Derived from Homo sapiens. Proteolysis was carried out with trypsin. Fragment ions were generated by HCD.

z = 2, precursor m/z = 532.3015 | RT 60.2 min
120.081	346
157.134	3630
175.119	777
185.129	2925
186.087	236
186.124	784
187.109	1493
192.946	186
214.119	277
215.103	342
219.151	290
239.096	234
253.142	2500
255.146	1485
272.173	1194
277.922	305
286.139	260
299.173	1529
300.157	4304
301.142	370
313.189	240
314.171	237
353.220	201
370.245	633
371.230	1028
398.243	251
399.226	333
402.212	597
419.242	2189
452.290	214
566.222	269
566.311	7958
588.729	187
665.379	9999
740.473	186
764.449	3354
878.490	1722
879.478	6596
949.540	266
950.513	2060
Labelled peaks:
- 175.119: y1
- 272.173: y2
- 419.242: y3
- 566.311: y4
- 665.379: y5
- 764.449: y6
- 879.478: y7
- 950.513: y8
- 185.129: b2
- 300.157: b3
- 399.226: b4
- 255.146: y2-NH3
- 402.212: y3-NH3
- 157.134: a2
- 371.230: a4
- 187.109: N[Deamidated]V-CO internal
- 215.103: N[Deamidated]V internal
- 286.139: AN[Deamidated]V internal
- 314.171: N[Deamidated]VV internal
- 120.081: imm. F
Assignment: LAN[Deamidated]VVFFPR (confidence 0.99)
Calculated monoisotopic mass: 1062.5862 Da
Error: +2.1 ppm
Share of listed intensity explained: 82%
Residues whose order the peaks leave open: none